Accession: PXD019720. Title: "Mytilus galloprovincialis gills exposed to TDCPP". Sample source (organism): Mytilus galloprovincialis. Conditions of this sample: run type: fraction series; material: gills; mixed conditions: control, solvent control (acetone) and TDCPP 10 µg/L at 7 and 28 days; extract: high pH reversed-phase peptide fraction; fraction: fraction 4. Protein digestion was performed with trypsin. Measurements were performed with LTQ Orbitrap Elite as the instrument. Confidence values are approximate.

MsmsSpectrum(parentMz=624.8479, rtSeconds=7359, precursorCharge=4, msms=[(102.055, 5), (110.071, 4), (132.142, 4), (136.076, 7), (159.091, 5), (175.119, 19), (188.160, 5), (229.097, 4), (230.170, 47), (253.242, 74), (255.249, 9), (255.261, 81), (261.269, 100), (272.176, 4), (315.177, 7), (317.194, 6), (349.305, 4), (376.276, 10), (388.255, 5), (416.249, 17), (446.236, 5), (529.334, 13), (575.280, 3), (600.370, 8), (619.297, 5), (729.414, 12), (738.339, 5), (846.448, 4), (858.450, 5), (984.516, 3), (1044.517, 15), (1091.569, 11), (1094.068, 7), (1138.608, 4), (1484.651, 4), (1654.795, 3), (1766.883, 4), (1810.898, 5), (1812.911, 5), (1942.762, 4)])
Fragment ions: 175.119 (y1 +R); 317.194 (y3 +AA); 446.236 (y4 +E); 575.280 (y5 +E); 738.339 (y6 +Y); 416.249 (b1 +[+229.1629]-W); 529.334 (b2 +I); 600.370 (b3 +A); 729.414 (b4 +E); 858.450 (b5 +E); 1044.517 (b7 +AD); 388.255 (a1); 102.055 (Imm-E); 136.076 (Imm-Y); 159.091 (Imm-W); 230.170 (intact tag)
Sequence: [+229.1629]-WIAEEADK[+229.1629]K[+229.1629]YEEAAR
Estimated probability: 99%
PTMs: a TMT 6/10/11-plex tag on the N-terminus, a TMT 6/10/11-plex tag on K8 and a TMT 6/10/11-plex tag on K9
Elemental formula: C104[13C]12H181N24[15N]3O33
Theoretical neutral mass: 2495.3629 Da
Intensity explained: 33%
Backbone bonds with an ion: 11 of 14
Measured neutral mass: 2495.362 Da
Order not shown by the fragments: A6-D7